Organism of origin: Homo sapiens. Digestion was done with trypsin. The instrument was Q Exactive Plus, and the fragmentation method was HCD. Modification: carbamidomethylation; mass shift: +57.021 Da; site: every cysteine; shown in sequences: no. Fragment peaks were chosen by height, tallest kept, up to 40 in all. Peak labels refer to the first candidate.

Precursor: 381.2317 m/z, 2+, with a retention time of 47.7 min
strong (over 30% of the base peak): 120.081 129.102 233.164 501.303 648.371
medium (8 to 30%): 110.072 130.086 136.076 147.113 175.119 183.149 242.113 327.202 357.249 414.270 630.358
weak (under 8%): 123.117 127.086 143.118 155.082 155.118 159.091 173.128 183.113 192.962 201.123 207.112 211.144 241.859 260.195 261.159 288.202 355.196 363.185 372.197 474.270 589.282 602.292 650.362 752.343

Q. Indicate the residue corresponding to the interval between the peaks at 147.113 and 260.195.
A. The residue mass of leucine or isoleucine (L/I) is 113.084, which matches the gap of 113.082.

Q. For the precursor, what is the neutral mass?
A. The neutral mass is 760.449 Da, from (m/z − 1.00728) × 2.

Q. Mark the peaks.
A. 120.081 [F immonium]; 127.086 [internal-GP-28]; 129.102 [y1-18]; 130.086 [y1-17]; 147.113 [y1]; 155.082 [internal-GP]; 183.149 [internal-PL-28]; 211.144 [internal-PL]; 233.164 [a2]; 242.113 [internal-SGP]; 260.195 [y2]; 261.159 [b2]; 355.196 [internal-SGPL]; 357.249 [y3]; 414.270 [y4]; 501.303 [y5]; 630.358 [y6-18]; 648.371 [y6]

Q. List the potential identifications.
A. IFSGPLK (99%)